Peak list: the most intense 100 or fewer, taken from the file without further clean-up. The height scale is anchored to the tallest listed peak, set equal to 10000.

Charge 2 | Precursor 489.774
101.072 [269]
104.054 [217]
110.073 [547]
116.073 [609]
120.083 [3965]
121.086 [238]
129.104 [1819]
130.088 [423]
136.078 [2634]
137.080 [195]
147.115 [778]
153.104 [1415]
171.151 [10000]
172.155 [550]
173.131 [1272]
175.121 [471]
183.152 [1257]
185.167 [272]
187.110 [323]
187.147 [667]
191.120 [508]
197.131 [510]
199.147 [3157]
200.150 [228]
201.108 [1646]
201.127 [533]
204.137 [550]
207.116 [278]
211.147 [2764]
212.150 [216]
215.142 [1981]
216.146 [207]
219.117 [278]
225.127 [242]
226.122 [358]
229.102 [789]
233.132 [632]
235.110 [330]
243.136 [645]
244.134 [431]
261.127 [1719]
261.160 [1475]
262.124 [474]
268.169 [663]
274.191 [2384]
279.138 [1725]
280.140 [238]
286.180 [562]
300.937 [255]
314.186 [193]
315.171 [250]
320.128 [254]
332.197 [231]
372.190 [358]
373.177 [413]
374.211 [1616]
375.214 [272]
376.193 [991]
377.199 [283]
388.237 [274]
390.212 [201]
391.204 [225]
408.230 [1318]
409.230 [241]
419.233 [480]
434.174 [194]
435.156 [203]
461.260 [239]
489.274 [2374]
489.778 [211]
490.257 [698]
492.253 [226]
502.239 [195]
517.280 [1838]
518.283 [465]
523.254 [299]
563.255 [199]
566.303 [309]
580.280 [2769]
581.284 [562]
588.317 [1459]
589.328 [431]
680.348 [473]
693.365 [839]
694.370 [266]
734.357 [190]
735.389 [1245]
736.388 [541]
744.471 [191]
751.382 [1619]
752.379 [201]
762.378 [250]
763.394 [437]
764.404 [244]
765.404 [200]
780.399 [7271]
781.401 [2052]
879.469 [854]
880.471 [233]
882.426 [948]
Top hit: VVSIGDFNK
Confidence: 99%
PTMs: none; Elemental formula: C44H71N11O14; Calculated mass: 977.5182 Da; Matched intensity: 49%
Explained peaks:
| m/z | ion |
|---|---|
| 120.083 | F immonium |
| 121.086 | F immonium M+1 |
| 129.104 | y1-H2O |
| 130.088 | y1-NH3 |
| 147.115 | y1 |
| 171.151 | a2 |
| 172.155 | a2 M+1 |
| 173.131 | SI-CO internal |
| 187.110 | VS internal |
| 199.147 | b2 |
| 200.150 | b2 M+1 |
| 201.127 | SI internal |
| 244.134 | y2-NH3 |
| 261.160 | y2 |
| 262.124 | FN internal |
| 268.169 | b3-H2O |
| 286.180 | b3 |
| 320.128 | GDF internal |
| 373.177 | SIGD internal |
| 391.204 | y3-NH3 |
| 408.230 | y3 |
| 409.230 | y3 M+1 |
| 434.174 | GDFN internal |
| 523.254 | y4 |
| 563.255 | y5-NH3 |
| 580.280 | y5 |
| 581.284 | y5 M+1 |
| 693.365 | y6 |
| 694.370 | y6 M+1 |
| 780.399 | y7 |
| 781.401 | y7 M+1 |
| 879.469 | y8 |
| 880.471 | y8 M+1 |

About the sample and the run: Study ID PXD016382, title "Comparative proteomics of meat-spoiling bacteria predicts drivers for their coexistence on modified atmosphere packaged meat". Recorded for this sample: material: bacterial cells; medium: meat simulation medium; time: exponential growth phase. Cleaved with trypsin. The spectra come from Q Exactive HF-X, and fragmentation was by HCD.